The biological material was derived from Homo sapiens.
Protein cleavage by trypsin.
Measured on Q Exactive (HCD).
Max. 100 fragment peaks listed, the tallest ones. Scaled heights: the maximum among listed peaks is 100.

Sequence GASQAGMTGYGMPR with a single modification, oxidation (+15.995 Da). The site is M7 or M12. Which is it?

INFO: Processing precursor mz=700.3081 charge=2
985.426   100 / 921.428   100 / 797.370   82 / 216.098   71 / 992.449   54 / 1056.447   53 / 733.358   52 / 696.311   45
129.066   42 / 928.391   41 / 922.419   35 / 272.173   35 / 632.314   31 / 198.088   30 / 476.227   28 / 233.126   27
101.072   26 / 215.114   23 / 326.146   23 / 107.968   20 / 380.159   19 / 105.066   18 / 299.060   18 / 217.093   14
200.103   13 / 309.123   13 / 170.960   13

site: M12 | peptide: GASQAGMTGYGM[Oxidation]PR. For y_4+ at 476.227, y_6+ at 696.311 and y_7+ at 797.370, M12 gives a match and placement on M7 gives none.

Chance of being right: 0.99
Ions assigned: y_9+ = 985.426, y_9-CH4SO+ = 921.428, y_7+ = 797.370, b_3+ = 216.098, y_10+ = 1056.447, y_6+ = 696.311, b_2+ = 129.066, y_8+ = 928.391, y_2+ = 272.173, y_6-CH4SO+ = 632.314, b_3-H2O+ = 198.088, y_4+ = 476.227, a_2+ = 101.072, b_4-H2O+ = 326.146, int(QA) = 200.103